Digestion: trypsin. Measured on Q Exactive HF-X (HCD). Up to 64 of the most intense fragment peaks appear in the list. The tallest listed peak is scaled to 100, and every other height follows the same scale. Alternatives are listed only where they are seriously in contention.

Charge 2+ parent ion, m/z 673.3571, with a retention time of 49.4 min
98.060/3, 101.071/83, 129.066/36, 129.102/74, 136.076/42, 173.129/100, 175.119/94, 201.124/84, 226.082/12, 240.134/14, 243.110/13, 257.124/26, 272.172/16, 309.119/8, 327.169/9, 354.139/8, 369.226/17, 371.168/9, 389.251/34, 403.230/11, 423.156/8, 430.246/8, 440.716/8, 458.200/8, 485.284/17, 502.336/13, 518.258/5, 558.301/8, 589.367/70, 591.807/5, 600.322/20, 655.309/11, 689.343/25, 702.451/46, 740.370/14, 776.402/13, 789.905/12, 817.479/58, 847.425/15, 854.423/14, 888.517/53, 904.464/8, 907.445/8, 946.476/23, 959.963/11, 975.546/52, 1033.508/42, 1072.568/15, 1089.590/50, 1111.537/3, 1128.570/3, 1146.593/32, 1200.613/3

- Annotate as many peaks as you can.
  175.119 (y1 +R); 389.251 (y3 +TL); 502.336 (y4 +I); 589.367 (y5 +S); 702.451 (y6 +I); 817.479 (y7 +D); 888.517 (y8 +A); 975.546 (y9 +S); 1089.590 (y10 +N); 129.066 (b2 +AG); 257.124 (b3 +Q); 371.168 (b4 +N); 458.200 (b5 +S); 1072.568 (y10-NH3); 1200.613 (y11-NH3); 600.322 (y11-H2O^2); 354.139 (b4-NH3); 101.071 (a2); 173.129 (int IS-CO); 201.124 (int IS); 243.110 (int QN)

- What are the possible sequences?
  AGQNSADISITLR
Assignment confidence: high
Lower-ranked matches: n/a

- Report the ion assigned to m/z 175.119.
  m/z 175.119 is due to y1, that is, the last residue (R), charge 1+.

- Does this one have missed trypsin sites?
  No missed cleavages.